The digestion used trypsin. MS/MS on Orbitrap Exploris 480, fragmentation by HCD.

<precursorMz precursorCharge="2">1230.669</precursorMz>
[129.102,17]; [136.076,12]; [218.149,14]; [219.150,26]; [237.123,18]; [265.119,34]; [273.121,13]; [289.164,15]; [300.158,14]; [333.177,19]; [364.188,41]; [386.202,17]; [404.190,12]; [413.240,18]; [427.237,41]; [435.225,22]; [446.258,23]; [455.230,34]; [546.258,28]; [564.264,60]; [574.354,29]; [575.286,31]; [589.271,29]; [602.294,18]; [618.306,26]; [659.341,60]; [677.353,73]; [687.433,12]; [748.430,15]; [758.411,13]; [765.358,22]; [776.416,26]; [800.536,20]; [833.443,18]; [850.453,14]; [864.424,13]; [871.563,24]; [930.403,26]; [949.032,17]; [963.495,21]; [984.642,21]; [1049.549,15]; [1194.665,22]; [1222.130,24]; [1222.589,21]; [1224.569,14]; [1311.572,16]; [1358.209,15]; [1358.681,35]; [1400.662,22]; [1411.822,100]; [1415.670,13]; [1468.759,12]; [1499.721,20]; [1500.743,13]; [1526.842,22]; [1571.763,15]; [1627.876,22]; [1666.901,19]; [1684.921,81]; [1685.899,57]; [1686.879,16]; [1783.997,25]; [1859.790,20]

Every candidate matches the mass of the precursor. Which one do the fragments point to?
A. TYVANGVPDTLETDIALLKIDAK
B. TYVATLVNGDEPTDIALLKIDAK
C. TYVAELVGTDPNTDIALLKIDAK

Answer: C, TYVAELVGTDPNTDIALLKIDAK. How many b and y ions does each candidate match? 11 for A, 12 for B and 21 for C.

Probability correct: 99%
Labelled peaks:
| m/z | ion |
|---|---|
| 129.102 | y1-H2O |
| 136.076 | Y immonium |
| 218.149 | y2 |
| 237.123 | a2 |
| 265.119 | b2 |
| 333.177 | y3 |
| 364.188 | b3 |
| 413.240 | VAEL internal |
| 435.225 | b4 |
| 446.258 | y4 |
| 546.258 | b5-H2O |
| 564.264 | b5 |
| 574.354 | y5 |
| 659.341 | b6-H2O |
| 677.353 | b6 |
| 687.433 | y6 |
| 748.430 | a7 |
| 758.411 | b7-H2O |
| 776.416 | b7 |
| 800.536 | y7 |
| 833.443 | b8 |
| 871.563 | y8 |
| 949.032 | y18 2+ |
| 984.642 | y9 |
| 1222.130 | precursor-NH3 2+ |
| 1411.822 | y13 |
| 1526.842 | y14 |
| 1571.763 | b15-H2O |
| 1627.876 | y15 |
| 1666.901 | y16-H2O |
| 1684.921 | y16 |
| 1783.997 | y17 |